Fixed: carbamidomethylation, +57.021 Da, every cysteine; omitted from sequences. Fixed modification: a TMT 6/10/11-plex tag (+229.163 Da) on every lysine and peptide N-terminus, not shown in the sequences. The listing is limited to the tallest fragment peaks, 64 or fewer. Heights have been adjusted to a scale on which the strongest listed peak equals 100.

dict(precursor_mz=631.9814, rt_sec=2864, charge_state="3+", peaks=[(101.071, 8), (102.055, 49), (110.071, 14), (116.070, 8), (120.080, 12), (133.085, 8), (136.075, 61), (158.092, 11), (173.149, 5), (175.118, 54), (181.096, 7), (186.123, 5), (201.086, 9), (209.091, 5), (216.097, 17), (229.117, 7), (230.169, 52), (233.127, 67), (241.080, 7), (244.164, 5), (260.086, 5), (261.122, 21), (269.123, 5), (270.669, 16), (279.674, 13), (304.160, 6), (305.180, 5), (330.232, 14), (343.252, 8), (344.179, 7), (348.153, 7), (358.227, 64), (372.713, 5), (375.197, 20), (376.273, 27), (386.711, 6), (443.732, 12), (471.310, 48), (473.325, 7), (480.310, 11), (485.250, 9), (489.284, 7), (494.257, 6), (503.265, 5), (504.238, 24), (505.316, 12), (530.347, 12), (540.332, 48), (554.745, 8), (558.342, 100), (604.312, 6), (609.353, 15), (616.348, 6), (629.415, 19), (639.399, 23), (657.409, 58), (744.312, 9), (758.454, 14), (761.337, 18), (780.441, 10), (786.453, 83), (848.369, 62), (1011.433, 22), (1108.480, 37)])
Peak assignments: b3 558.34; b5 786.45; PY-CO internal 233.13; b1 358.23; y7 848.37; immonium Y 136.08; b4 657.41; y1 175.12; intact tag 230.17; immonium E 102.06; b2 471.31; b3-H2O 540.33; y9 1108.48; y4 504.24; b4-H2O 639.40; y8 1011.43; PY internal 261.12; y3 375.20; a4 629.42; y6 761.34; SQ internal 216.10; a1 330.23; a5 758.45; a3 530.35; y1-NH3 158.09; EA internal 201.09; y6-NH3 744.31; immonium Q 101.07; y9++ 554.75; VE internal 229.12; PYS internal 348.15; y2 304.16
Sequence: QLSVEPYSQEEAER
Confidence: 99%
Runners-up: nothing close
Modified residues: only the fixed ones | Theoretical neutral mass: 1892.9319 Da | Precursor error: -5.0 ppm | Share of listed intensity explained: 79% | Bonds covered: 12 of 13

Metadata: Derived from Mus musculus. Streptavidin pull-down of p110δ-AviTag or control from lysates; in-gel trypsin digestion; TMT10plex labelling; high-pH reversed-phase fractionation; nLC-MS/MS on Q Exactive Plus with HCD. Protease for the digest: trypsin. Fragment spectra were generated by HCD and measured on Q Exactive Plus.